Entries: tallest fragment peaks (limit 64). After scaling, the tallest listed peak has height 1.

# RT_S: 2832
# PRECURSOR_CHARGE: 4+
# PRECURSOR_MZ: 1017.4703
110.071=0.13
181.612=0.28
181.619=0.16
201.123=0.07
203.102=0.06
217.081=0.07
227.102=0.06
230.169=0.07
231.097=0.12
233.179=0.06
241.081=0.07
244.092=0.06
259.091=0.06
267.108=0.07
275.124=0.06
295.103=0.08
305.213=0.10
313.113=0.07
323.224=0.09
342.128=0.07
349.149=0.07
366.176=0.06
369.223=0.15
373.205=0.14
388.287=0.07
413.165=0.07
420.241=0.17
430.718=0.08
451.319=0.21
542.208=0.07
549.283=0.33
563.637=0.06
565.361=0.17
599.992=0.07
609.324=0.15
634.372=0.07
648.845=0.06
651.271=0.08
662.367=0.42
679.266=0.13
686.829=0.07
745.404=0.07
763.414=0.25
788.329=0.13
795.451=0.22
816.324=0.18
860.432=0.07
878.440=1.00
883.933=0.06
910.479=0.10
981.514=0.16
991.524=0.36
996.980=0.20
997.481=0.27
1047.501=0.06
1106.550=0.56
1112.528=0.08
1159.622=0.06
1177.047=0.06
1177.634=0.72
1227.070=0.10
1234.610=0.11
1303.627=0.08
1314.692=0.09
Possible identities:
1. [TMTpro]-DELTDLDQS[Phospho]NVTEETPEGEEHHPVADTENK[TMTpro] (prob. 0.80)
2. [TMTpro]-DELTDLDQSNVT[Phospho]EETPEGEEHHPVADTENK[TMTpro] (prob. 0.10)
3. [TMTpro]-DELTDLDQSNVTEET[Phospho]PEGEEHHPVADTENK[TMTpro] (prob. 0.05)
From protein: Isoform 3 of SERPINE1 mRNA-binding protein 1 (SERBP1, Q8NC51-3)
Protein positions: 229-258
Species: Homo sapiens
Measured neutral mass: 4065.852 Da
Assignments, taking the likeliest candidate: y1 451.319, y2 565.361, y4 795.451, y5 910.479, y6 981.514, y8 1177.634, y9 1314.692, y13^2+ 883.933, y15^2+ 996.980, y16^2+ 1047.501, y19^2+ 1227.070, b1 420.241, b2 549.283, b3 662.367, b4 763.414, b5 878.440, b6 991.524, b7 1106.550, b8 1234.610, y8-18 1159.622, y9-18^2+ 648.845, b4-18 745.404, b5-18 860.432, b9-98 1303.627, a3 634.372, int. VT 201.123, int. TE-28 203.102, int. TD 217.081, int. PE 227.102, int. TE 231.097, int. EE-18 241.081, int. DQ 244.092, int. EE 259.091, int. EH 267.108, int. HH 275.124, int. PEGE 413.165, int. PEGEE 542.208, int. PEGEEH 679.266, immonium H 110.071, tag ion 305.213, y15^2+ M+1 997.481

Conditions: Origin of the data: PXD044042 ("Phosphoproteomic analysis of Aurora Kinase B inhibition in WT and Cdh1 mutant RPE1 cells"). Sample organism: Homo sapiens. Recorded for this sample: strain: RPE1; material: cells; tmt mix: wild type and Cdh1 mutant, barasertib and untreated. Digestion enzyme: trypsin. Peptides were fragmented with HCD and the spectra were recorded on Orbitrap Eclipse.